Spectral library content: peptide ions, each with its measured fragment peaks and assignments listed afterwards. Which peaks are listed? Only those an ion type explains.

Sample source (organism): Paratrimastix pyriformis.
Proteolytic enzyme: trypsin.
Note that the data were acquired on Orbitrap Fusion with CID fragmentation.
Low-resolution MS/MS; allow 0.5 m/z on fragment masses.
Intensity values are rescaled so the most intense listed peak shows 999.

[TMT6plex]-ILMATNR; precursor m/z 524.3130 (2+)
175.1	129	y1
272.2	96	y2-NH3
289.2	30	y2
315.3	184	a1
343.3	329	b1
456.3	214	b2
461.2	71	y4
515.6	999	precursor-H2O(2+)
587.3	255	b3
592.3	224	y5
658.4	302	b4
705.3	634	y6
706.4	30	y6+i
731.4	31	a5
741.4	55	b5-H2O
759.5	259	b5
855.5	66	b6-H2O
873.4	190	b6
874.5	47	b6+i
Posterior probability: 99%

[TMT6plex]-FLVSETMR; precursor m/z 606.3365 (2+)
175.1	138	y1
349.3	146	a1
377.2	465	b1
390.3	76	y3-NH3
407.2	999	y3
408.0	97	y3+i
462.4	95	a2
490.3	541	b2
519.2	73	y4-NH3
561.4	140	a3
589.3	623	b3
590.5	143	b3+i
597.3	816	precursor-H2O(2+)
623.3	372	y5
676.4	298	b4
722.3	482	y6
723.3	73	y6+i
787.5	146	b5-H2O
805.6	996	b5
835.5	803	y7
888.4	187	b6-H2O
906.5	712	b6
1037.5	271	b7
Posterior probability: 99%

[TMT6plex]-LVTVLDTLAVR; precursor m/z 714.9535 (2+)
315.2	106	a1
343.3	217	b1
442.3	185	b2
515.3	40	a3
542.4	44	y5-NH3
543.3	131	b3
559.3	999	y5
642.4	198	b4
643.3	39	b4+i
674.3	110	y6
706.0	227	precursor-H2O(2+)
755.5	135	b5
787.6	115	y7
870.6	853	b6
971.7	107	b7
972.9	39	b7+i
987.6	318	y9
1066.8	56	b8-H2O
1086.6	315	y10
1155.7	120	b9
1254.9	101	b10
Posterior probability: 99%